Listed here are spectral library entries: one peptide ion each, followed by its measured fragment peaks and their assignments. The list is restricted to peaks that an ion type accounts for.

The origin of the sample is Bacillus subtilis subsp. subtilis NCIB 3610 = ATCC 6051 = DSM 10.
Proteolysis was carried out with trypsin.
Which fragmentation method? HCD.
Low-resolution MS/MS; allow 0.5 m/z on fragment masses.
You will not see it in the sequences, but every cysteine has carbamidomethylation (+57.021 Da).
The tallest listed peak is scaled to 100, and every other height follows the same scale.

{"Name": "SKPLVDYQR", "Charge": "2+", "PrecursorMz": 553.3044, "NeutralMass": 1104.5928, "mz_values": [216.18,263.11,445.85,466.20,525.24,581.16,582.11,680.23,681.33,793.29,794.32,890.41,891.49], "intensity_values": [24,10,59,21,5,12,4,29,6,20,5,100,31], "annotation": ["b2","b5++","y7++","y3","b5","y4","y4 isotope","y5","y5 isotope","y6","y6 isotope","y7","y7 isotope"]}
Chance of being right: 0.99

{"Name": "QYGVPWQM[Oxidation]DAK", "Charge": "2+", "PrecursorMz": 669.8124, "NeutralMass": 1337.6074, "mz_values": [201.06,218.13,264.15,274.06,275.09,292.19,331.20,332.19,349.33,446.27,480.21,528.18,608.34,660.75,794.19,891.38,892.45], "intensity_values": [20,25,36,16,21,24,26,34,38,23,13,24,18,22,18,100,34], "annotation": ["y2-NH3","y2","a2","b2-H2O","b2-NH3","b2","b3-H2O","b3-NH3","b3","y7++","y4","b5-NH3","y5","parent-H2O++","y6","y7","y7 isotope"]}
Chance of being right: 0.99

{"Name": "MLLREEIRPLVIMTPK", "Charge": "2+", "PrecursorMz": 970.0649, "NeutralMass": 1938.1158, "mz_values": [217.13,226.16,227.16,244.14,345.24,358.23,514.18,772.29,784.32,848.88,898.34,961.96,1024.44,1167.60], "intensity_values": [18,12,13,42,10,9,13,21,11,45,9,100,8,8], "annotation": ["a2","y2-H2O","b2-H2O or y2-NH3","y2","y3","b3","b4","b6","y7-NH3","b14++","y8","parent-NH3++","b8-NH3","y10"]}
Chance of being right: 0.99